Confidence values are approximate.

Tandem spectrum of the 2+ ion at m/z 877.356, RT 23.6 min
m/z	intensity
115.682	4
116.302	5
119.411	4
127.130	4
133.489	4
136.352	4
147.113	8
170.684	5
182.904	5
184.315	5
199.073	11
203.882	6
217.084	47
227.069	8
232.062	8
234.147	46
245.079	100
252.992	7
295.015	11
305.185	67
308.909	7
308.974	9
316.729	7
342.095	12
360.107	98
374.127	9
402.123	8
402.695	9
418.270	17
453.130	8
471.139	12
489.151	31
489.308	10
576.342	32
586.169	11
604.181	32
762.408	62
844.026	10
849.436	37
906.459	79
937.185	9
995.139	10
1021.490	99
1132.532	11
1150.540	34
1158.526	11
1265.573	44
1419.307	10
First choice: DEDEDEDGSGESALASK (prob. 99%)
PTMs: none; Calculated mass: 1752.6810 Da; Matched intensity: 82%; Bond coverage: 14 of 16
Annotation: 147.113 y1; 234.147 y2; 305.185 y3; 418.270 y4; 489.308 y5; 576.342 y6; 762.408 y8; 849.436 y9; 906.459 y10; 1021.490 y11; 1150.540 y12; 1265.573 y13; 245.079 b2; 360.107 b3; 489.151 b4; 604.181 b5; 1132.532 y12-H2O; 227.069 b2-H2O; 342.095 b3-H2O; 471.139 b4-H2O; 586.169 b5-H2O; 217.084 a2

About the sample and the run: Biological source: Homo sapiens. These are HCD spectra.